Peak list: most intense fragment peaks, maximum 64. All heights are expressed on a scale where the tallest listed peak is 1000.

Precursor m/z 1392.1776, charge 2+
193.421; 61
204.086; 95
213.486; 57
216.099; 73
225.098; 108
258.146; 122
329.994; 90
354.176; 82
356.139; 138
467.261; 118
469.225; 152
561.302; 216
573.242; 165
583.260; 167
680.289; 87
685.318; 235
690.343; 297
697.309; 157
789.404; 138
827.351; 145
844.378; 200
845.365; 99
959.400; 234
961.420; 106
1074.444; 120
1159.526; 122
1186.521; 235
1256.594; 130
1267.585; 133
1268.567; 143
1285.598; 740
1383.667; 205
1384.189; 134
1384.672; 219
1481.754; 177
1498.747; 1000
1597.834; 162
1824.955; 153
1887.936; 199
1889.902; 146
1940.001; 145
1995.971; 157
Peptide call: HSMLNNFN[+0.9840]NIVPQQLNEVENTAQK
Confidence: 95%
Competing matches: none
Modified residues: deamidation on N8 | Molecular formula: C118H187N35O41S | Explained intensity: 74% | Cleavages seen: 12 of 23 | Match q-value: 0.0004
What each peak is:
* 216.10 = internal NT
* 225.10 = b(2)
* 258.15 = y(2)-17
* 354.18 = internal PQQ
* 356.14 = b(3)
* 467.26 = internal PQQL
* 469.23 = b(4)
* 561.30 = y(5)
* 583.26 = b(5)
* 680.29 = b(6)-17
* 690.34 = y(6)
* 697.31 = b(6)
* 789.40 = y(7)
* 827.35 = b(7)-17
* 844.38 = b(7)
* 959.40 = b(8)
* 1186.52 = b(10)
* 1256.59 = y(11)-17
* 1267.59 = b(11)-18
* 1268.57 = b(11)-17
* 1285.60 = b(11)
* 1383.67 = p-17^2
* 1384.67 = y(12)-17
* 1498.75 = y(13)
* 1597.83 = y(14)
* 1824.96 = y(16)
* 1940.00 = y(17)

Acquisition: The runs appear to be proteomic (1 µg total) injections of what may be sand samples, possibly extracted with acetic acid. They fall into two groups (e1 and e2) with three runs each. Digestion of the proteins employed trypsin. Frag. method: HCD.